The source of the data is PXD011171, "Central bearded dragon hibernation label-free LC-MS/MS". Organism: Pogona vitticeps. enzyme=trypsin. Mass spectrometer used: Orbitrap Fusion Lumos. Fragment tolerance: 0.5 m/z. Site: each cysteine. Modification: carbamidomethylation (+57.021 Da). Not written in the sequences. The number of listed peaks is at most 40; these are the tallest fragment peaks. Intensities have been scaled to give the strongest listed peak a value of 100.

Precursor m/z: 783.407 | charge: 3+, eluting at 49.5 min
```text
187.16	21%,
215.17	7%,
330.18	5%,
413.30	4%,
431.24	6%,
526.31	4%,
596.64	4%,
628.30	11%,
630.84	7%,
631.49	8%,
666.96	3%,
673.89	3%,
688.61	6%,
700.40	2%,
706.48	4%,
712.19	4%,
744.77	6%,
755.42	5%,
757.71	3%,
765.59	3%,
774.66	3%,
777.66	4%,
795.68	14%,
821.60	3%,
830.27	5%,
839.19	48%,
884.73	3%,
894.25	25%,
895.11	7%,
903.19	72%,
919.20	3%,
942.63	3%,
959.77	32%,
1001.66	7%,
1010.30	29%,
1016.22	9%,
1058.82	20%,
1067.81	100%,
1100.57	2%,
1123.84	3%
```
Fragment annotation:
630.84  y11²⁺
795.68  y14²⁺ +TLD
839.19  y15²⁺ +S
903.19  y16²⁺ +Q
959.77  y17²⁺ +L
1010.30  y18²⁺ +T
673.89  y18³⁺
1067.81  y19²⁺ +D
712.19  y19³⁺
215.17  b2 +TI
330.18  b3 +D
431.24  b4 +T
894.25  y16-H2O²⁺
1058.82  y19-H2O²⁺
413.30  b4-H2O
526.31  b5-H2O
187.16  a2
777.66  precursor-H2O³⁺
Proposed peptide: TIDTLQSTLDSEAKSRNEAIR
Confidence in the match: 0.99
Modified residues: none
Molecular formula: C96H166N30O38
Monoisotopic mass: 2347.1979 Da
Intensity explained: 80%
Bonds covered: 7 of 20
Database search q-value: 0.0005
From protein: Myosin-15 isoform X1 (MYH15, A0ABM5FX89)
Order taken from the database: T1-I2, T8-D10, S11-R21